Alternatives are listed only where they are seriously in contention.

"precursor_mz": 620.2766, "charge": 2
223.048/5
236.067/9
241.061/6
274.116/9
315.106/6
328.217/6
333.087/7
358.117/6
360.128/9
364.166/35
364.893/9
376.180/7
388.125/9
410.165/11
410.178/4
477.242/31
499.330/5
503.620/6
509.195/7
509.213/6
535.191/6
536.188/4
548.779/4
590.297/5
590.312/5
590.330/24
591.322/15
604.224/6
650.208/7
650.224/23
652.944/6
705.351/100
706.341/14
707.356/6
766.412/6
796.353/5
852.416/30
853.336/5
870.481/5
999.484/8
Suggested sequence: C(pyrocam)PFFDILC(cam)GK
ID confidence: highly likely, 90%
PTMs: cyclised carbamidomethylation on C1 and carbamidomethylation on C8 | Precursor error: -6.3 ppm | Cleavages seen: 7 of 9 | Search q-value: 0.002 | Precursor neutral mass: 1238.539 Da | Residues whose order the peaks leave open: C8-K10
Peak assignments:
ion	m/z
b2-H2O	223.048
b2	241.061
int LC(cam)	274.116
a3	360.128
y3	364.166
int FDI	376.180
b3	388.125
int FFD	410.165
y4	477.242
b4	535.191
y9++	548.779
y5	590.330
b5	650.224
y6	705.351
y7	852.416
y8	999.484

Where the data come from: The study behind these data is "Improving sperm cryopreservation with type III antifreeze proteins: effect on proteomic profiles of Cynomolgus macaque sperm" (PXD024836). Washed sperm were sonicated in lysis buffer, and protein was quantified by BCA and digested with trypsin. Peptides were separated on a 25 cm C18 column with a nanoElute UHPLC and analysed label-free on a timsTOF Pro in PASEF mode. Conditions of this sample: organism: Macaca fascicularis; material: sperm. Proteolysis: trypsin. Acquisition instrument: timsTOF Pro.